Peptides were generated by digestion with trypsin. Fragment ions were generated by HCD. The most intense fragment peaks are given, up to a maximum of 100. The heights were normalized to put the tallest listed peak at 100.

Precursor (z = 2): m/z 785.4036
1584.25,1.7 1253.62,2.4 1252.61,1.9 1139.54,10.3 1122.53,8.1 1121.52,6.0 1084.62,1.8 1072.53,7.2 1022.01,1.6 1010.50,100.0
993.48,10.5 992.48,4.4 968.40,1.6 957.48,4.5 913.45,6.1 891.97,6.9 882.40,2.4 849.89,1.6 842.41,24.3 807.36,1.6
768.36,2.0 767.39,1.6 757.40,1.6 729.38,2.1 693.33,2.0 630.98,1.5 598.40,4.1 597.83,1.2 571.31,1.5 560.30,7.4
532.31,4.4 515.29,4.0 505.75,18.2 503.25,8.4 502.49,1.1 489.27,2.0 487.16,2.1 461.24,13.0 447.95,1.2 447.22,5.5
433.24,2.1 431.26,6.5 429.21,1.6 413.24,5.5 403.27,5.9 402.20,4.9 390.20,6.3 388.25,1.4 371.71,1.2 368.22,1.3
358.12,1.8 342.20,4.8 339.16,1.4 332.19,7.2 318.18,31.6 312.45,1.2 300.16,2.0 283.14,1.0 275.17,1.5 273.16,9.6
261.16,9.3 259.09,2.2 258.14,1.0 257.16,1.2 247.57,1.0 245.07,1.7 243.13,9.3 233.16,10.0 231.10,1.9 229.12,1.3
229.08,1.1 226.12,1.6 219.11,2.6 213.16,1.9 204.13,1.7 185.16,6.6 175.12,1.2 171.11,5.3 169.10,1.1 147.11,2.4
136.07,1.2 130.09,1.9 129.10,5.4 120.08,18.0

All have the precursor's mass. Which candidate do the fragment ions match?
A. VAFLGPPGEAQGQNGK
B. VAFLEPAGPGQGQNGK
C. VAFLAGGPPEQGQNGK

Best fit: B
Per candidate, the matched b and y ions number 8 for A, 12 for B and 9 for C.

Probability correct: 0.98
Peak assignments: 147.11 = y1, 204.13 = y2, 503.25 = y5, 842.41 = y9, 913.45 = y10, 1010.50 = y11, 505.75 = y11++, 1139.54 = y12, 171.11 = b2, 318.18 = b3, 431.26 = b4, 560.30 = b5, 129.10 = y1-H2O, 130.09 = y1-NH3, 429.21 = y4-NH3, 768.36 = y8-NH3, 993.48 = y11-NH3, 1121.52 = y12-H2O, 403.27 = a4, 532.31 = a5, 169.10 = PA internal, 219.11 = AF internal, 226.12 = PAG internal, 233.16 = FL-CO internal, 243.13 = LE internal, 261.16 = FL internal, 332.19 = AFL internal, 390.20 = FLE internal, 461.24 = AFLE internal, 120.08 = F immonium, 1122.53 = y12-H2O M+1